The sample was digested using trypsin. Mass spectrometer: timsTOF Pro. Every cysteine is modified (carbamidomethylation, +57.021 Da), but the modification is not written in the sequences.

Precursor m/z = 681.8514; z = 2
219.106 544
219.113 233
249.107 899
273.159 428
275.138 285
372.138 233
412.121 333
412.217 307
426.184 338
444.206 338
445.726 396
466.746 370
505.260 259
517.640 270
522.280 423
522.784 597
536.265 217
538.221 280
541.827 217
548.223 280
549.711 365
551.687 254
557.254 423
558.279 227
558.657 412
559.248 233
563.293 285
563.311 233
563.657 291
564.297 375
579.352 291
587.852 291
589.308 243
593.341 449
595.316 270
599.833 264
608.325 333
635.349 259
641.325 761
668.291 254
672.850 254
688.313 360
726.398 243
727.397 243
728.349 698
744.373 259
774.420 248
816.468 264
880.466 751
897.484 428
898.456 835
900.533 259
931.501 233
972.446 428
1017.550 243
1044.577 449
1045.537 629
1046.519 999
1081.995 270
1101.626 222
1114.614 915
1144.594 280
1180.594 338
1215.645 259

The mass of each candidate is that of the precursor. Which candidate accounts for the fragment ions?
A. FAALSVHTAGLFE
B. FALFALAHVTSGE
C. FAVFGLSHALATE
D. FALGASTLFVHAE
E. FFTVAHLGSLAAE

Best fit: C
Matched b and y ions per candidate: 6 for A, 4 for B, 12 for C, 4 for D and 3 for E.

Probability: 99%
Marked peaks: 219.113 b2, 249.107 y2, 412.217 y8-H2O^2+, 522.280 b5, 608.325 b12^2+, 635.349 b6, 641.325 y6, 672.850 parent-H2O^2+, 728.349 y7, 880.466 y9-H2O, 898.456 y9, 1045.537 y10, 1114.614 b11, 1144.594 y11, 1215.645 b12